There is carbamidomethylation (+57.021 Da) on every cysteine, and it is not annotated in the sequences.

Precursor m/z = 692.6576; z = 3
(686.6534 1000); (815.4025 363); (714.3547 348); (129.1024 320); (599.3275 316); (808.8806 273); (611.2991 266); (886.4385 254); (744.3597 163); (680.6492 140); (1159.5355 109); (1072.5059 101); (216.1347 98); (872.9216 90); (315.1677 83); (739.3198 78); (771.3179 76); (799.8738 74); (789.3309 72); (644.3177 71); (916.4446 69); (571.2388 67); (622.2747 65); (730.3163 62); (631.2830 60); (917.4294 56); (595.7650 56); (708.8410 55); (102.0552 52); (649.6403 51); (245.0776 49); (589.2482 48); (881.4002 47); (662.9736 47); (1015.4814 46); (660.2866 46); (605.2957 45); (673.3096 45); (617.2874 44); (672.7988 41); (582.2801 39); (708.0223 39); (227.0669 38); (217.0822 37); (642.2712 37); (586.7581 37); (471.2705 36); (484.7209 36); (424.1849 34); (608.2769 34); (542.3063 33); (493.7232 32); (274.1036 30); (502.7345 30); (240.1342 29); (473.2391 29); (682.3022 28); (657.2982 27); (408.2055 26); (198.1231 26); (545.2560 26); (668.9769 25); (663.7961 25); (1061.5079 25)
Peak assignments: y3 (315.17); y4 (471.27); y5 (542.31); y6 (599.33); y7 (714.35); y8 (815.40); y8^2 (408.21); y9 (886.44); y10 (1015.48); y11 (1072.51); y12 (1159.54); y13^2 (644.32); y14^2 (708.84); y15^2 (744.36); y16^2 (808.88); y17^2 (872.92); y18^2 (916.44); y18^3 (611.30); y19^3 (649.64); b2 (245.08); b5 (589.25); b6 (660.29); b7 (789.33); b8 (917.43); b9^2 (502.73); b11^2 (595.77); b12^2 (631.28); b14^2 (739.32); b17^2 (881.40); y16-H2O^2 (799.87); b2-H2O (227.07); b5-H2O (571.24); b6-H2O (642.27); b7-H2O (771.32); b9-H2O^2 (493.72); b11-H2O^2 (586.76); b12-H2O^2 (622.27); b13-H2O^2 (672.80); b14-H2O^2 (730.32); a1 (102.06); a2 (217.08); p-H2O^3 (686.65); internal SK-H2O (198.12); internal SK (216.13); internal SGE (274.10)
Likeliest peptide: EDSKEAEKSGEATDGARPQA
Est. probability: 99%
Other candidates: none
Mods: none
Chemical formula: C82H134N26O37
Precursor error: +5.1 ppm
Bonds covered: 17 of 19
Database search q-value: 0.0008
Protein: Chromogranin-A (CHGA, P10645)
Residues: 134-153
Organism: Homo sapiens
Measured neutral mass: 2074.951 Da

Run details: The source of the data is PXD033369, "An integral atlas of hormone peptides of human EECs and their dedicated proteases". In terms of species, the sample is from Homo sapiens. Experimental condition: genotype: wild type. Note that the peptides were measured with no protease digestion. Measurements were performed with Orbitrap Exploris 480 as the instrument.